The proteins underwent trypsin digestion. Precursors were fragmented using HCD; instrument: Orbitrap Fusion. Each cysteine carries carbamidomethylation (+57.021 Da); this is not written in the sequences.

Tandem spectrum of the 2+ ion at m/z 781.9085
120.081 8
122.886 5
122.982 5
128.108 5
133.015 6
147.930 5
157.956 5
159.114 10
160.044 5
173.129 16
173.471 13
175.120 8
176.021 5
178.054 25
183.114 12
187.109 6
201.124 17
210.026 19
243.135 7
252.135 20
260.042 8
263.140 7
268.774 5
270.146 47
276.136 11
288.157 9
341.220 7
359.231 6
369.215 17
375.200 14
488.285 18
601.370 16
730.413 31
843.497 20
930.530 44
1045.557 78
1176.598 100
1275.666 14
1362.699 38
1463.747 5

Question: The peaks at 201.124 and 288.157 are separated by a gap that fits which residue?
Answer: The distance between the peaks is 87.033, which fits the residue mass of serine (S), 87.032.

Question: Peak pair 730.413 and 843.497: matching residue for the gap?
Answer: It works out to 113.084, which fits leucine or isoleucine (L/I) (residue mass 113.084).

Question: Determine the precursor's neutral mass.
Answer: It comes to 1561.802 Da, via (m/z − 1.00728) × 2.

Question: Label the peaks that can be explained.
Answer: 175.120 y1 +R, 375.200 y3 +AE, 488.285 y4 +L, 601.370 y5 +I, 730.413 y6 +E, 843.497 y7 +L, 930.530 y8 +S, 1045.557 y9 +D, 1176.598 y10 +M, 1275.666 y11 +V, 1362.699 y12 +S, 1463.747 y13 +T, 201.124 b2 +VT, 288.157 b3 +S, 183.114 b2-H2O, 270.146 b3-H2O, 369.215 b4-H2O, 173.129 a2, 159.114 int SV-CO, 187.109 int SV, 243.135 int LE

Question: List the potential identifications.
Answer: VTSVMDSLEILAER [99%]